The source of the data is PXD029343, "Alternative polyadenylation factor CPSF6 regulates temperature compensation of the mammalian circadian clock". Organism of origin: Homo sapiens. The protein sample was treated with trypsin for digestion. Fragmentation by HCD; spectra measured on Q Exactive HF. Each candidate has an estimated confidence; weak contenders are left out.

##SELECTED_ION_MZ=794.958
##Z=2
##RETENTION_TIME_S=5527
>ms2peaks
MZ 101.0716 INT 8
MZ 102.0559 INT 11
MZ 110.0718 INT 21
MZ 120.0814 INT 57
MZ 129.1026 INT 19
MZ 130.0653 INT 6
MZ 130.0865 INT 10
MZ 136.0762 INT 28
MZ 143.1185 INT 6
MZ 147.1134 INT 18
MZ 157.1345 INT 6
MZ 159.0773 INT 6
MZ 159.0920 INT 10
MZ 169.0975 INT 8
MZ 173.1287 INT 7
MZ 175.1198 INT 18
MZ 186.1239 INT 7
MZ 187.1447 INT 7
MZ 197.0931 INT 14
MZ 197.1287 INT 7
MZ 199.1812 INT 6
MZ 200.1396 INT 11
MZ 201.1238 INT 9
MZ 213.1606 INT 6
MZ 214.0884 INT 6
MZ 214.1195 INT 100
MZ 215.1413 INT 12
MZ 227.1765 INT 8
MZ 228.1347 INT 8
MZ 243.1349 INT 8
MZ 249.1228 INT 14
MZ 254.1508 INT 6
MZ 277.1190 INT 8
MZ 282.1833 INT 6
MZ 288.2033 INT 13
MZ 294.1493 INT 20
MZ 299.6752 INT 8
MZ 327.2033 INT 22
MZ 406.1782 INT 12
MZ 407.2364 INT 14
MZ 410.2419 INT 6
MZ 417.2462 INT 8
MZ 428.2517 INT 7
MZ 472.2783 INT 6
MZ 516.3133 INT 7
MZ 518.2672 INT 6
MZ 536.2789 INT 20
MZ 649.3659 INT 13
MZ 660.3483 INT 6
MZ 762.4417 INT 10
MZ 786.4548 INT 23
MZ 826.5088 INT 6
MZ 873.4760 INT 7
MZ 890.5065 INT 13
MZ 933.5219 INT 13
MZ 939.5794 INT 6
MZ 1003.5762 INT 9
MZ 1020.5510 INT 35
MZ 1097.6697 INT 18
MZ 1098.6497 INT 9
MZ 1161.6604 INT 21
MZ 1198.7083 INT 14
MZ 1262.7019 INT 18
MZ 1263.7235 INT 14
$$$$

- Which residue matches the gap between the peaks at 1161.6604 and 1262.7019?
  Difference 101.0415, in line with threonine (T) (residue mass 101.0477).

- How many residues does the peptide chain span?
  14 residues in total.

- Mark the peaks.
  147.1134 y1+ +K; 294.1493 y2+ +M[+15.9949]; 407.2364 y3+ +I; 536.2789 y4+ +E; 649.3659 y5+ +L; 762.4417 y6+ +L; 890.5065 y7+ +Q; 1003.5762 y8+ +I; 1161.6604 y10+ +GT; 1262.7019 y11+ +T; 214.1195 b2+ +VN; 327.2033 b3+ +L; 428.2517 b4+ +T; 129.1026 y1-H2O+; 130.0865 y1-NH3+; 277.1190 y2-NH3+; 472.2783 y4-CH4SO+; 518.2672 y4-H2O+; 826.5088 y7-CH4SO+; 873.4760 y7-NH3+; 1198.7083 y11-CH4SO+; 197.0931 b2-NH3+; 410.2419 b4-H2O+; 186.1239 a2+; 159.0773 internal-TG; 187.1447 internal-LT-CO; 197.1287 internal-LT-H2O; 199.1812 internal-LL-CO; 200.1396 internal-NL-CO; 215.1413 internal-LT; 227.1765 internal-LL; 228.1347 internal-NL; 243.1349 internal-LE; 101.0716 imm(Q); 102.0559 imm(E)

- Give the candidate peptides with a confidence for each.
  VNLTGTIQLLEIM[+15.9949]K
Confidence in the match: near certain, 99%

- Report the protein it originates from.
  UDP-glucose 4-epimerase (GALE, Q14376), residues 107 to 120.